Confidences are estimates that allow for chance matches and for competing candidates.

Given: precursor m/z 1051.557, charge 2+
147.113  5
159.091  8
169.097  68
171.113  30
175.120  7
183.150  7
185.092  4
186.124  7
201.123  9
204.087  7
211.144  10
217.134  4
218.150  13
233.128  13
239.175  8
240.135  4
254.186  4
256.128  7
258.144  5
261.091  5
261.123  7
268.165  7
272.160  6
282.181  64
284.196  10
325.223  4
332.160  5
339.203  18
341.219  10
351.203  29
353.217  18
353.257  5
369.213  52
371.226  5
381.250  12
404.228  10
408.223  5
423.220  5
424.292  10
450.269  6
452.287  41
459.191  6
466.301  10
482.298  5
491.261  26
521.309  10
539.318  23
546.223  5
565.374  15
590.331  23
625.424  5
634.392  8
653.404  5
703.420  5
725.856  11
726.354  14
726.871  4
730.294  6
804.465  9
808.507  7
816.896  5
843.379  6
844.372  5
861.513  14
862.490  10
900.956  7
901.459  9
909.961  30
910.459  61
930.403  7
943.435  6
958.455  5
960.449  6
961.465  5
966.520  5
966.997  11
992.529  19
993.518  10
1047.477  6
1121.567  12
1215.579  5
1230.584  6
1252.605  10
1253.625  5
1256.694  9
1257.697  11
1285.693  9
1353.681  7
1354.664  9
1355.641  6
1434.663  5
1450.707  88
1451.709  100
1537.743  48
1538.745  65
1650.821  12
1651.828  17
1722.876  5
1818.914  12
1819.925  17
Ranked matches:
1. VALPALSPTMEMGTIVSWAK (0.99)
Modified residues: none
Matched intensity: 64%
Cleavages seen: 16 of 19
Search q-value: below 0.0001
Source protein: Dihydrolipoamide acetyltransferase component of pyruvate dehydrogenase complex (LOC103512808, A0A3Q0J0I9)
Residues: 74-93
Neutral mass: 2101.099 Da
Annotation: 147.113 y1+; 159.091 imm(W); 171.113 b2+; 201.123 y2-NH3+; 218.150 y2+; 272.160 int(ALS); 282.181 int(ALP); 284.196 b3+; 353.217 int(ALPA); 353.257 a4+; 369.213 int(PALS); 371.226 int(GTIV); 381.250 b4+; 404.228 y3+; 424.292 a5+; 452.287 b5+; 459.191 int(PTME); 491.261 y4+; 565.374 b6+; 590.331 y5+; 634.392 b7-H2O+; 703.420 y6+; 725.856 y13++; 726.354 y13++ 13C; 804.465 y7+; 900.956 y17-H2O++; 901.459 y17-H2O++ 13C; 909.961 y17++; 910.459 y17++ 13C; 992.529 y9+; 1121.567 y10+; 1252.605 y11+; 1450.707 y13+; 1451.709 y13+ 13C; 1537.743 y14+; 1538.745 y14+ 13C; 1650.821 y15+; 1651.828 y15+ 13C; 1818.914 y17+; 1819.925 y17+ 13C

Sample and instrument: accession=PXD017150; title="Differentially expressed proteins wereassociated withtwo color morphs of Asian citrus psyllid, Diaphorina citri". The sample under study is from Diaphorina citri. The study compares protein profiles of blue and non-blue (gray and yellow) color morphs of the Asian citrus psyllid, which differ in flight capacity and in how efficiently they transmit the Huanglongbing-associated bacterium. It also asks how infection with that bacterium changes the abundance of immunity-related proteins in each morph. The proteins had been digested by trypsin. What were the spectra measured on? Q Exactive.